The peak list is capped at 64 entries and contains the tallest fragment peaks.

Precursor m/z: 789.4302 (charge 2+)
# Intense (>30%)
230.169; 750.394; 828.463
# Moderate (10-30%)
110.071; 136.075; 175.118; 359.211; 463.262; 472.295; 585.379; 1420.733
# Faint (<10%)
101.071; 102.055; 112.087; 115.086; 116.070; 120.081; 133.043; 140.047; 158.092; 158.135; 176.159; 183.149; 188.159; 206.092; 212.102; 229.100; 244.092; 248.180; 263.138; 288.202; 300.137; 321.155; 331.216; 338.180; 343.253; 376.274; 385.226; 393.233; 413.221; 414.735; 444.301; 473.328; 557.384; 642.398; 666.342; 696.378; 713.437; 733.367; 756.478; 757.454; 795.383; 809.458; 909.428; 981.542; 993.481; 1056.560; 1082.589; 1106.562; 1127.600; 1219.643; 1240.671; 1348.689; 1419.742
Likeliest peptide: (+229.16)-ELLGADPMAIYR
Assignment confidence: 99%
Mass error: -1.7 ppm
Explained intensity: 72%
Bond coverage: 10 of 11
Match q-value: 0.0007
Protein match: Myosin motor domain-containing protein (NEMVEDRAFT_v1g112613, A7SBQ9)
Residues: 504-515
Organism: Nematostella vectensis
Observed mass: 1576.846 Da
Order taken from the database: P7-M8
Fragment annotation: imm E (102.055), imm R-NH3 (112.087), imm Y (136.075), y1-NH3+ (158.092), y1+ (175.118), internal PM (229.100), tag ion (230.169), internal GAD (244.092), internal PMA (300.137), y2-NH3+ (321.155), a1+ (331.216), y2+ (338.180), b1+ (359.211), internal PMAI (413.221), a2+ (444.301), b2+ (472.295), a3+ (557.384), b3+ (585.379), b4+ (642.398), b5+ (713.437), y6-NH3+ (733.367), y6+ (750.394), b6+ (828.463), y9+ (993.481), b8+ (1056.560), y10+ (1106.562), b9+ (1127.600), y11+ (1219.643), b10+ (1240.671)

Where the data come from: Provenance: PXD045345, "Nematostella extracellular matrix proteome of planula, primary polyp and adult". Taxonomy: Nematostella vectensis. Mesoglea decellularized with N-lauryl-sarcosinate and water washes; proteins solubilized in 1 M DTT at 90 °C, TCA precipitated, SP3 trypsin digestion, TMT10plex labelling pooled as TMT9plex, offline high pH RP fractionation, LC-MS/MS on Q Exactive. Recorded for this sample: material: decellularized mesoglea (extracellular matrix). Cleaved with trypsin. MS/MS acquired on Q Exactive.